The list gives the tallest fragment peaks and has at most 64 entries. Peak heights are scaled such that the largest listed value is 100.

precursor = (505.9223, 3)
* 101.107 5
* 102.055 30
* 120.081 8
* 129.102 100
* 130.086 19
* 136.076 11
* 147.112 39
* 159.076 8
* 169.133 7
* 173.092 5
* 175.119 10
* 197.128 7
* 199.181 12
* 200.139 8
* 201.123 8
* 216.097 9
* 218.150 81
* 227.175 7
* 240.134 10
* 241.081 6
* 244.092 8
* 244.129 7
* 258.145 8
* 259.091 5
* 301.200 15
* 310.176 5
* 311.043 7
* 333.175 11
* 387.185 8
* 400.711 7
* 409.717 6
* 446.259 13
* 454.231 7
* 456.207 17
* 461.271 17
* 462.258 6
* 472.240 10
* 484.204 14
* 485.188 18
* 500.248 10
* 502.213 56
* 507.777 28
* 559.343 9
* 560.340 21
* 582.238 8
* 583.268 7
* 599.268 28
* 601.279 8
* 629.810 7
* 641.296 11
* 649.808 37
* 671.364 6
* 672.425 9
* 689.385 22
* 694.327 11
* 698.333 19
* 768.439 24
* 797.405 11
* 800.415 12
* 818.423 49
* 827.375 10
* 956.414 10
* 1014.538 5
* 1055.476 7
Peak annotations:
m/z 101.107: a1
m/z 102.055: immonium E
m/z 129.102: y1-H2O
m/z 130.086: y1-NH3
m/z 147.112: y1
m/z 169.133: int. PV-CO
m/z 197.128: int. PV
m/z 200.139: y2-H2O
m/z 201.123: y2-NH3
m/z 218.150: y2
m/z 240.134: b2-H2O
m/z 241.081: int. EE-H2O
m/z 244.129: int. KD
m/z 258.145: b2
m/z 259.091: int. EE
m/z 333.175: y3
m/z 387.185: b3
m/z 400.711: y7-H2O^2
m/z 409.717: y7^2
m/z 461.271: y4
m/z 472.240: int. EVKD
m/z 484.204: b4-H2O
m/z 485.188: b4-NH3
m/z 500.248: p-NH3^3
m/z 502.213: b4
m/z 507.777: y9^2
m/z 560.340: y5
m/z 582.238: b5-NH3
m/z 599.268: b5
m/z 629.810: y11^2
m/z 641.296: b11-NH3^2
m/z 649.808: b11^2
m/z 671.364: y6-H2O
m/z 689.385: y6
m/z 694.327: y12^2
m/z 698.333: b6
m/z 800.415: y7-H2O
m/z 818.423: y7
m/z 827.375: b7
m/z 956.414: b8
m/z 1014.538: y9
m/z 1055.476: b9
Possible sequences:
- KEEDPVEEVKDAK: high
Formula: C64H106N16O26; Theoretical neutral mass: 1514.7464 Da; Mass error: -0.9 ppm; Intensity explained: 78%; Order not fixed by the main ion series: none

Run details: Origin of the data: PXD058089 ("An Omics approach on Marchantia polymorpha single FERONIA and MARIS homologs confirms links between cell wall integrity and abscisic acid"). Species of origin: Marchantia polymorpha. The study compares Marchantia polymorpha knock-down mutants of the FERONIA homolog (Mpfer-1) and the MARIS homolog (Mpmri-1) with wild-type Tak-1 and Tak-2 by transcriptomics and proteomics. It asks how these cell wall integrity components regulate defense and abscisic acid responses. Experimental condition: run type: fraction series; material: thallus with rhizoids; pooled conditions: Tak-1, Tak-2, Mpfer-1, Mpmri-1; extract: strong cation exchange fractionation; fraction: SCX fraction 6. Peptides were produced with trypsin as the protease. The instrument was Q Exactive Plus, and the fragmentation method was HCD.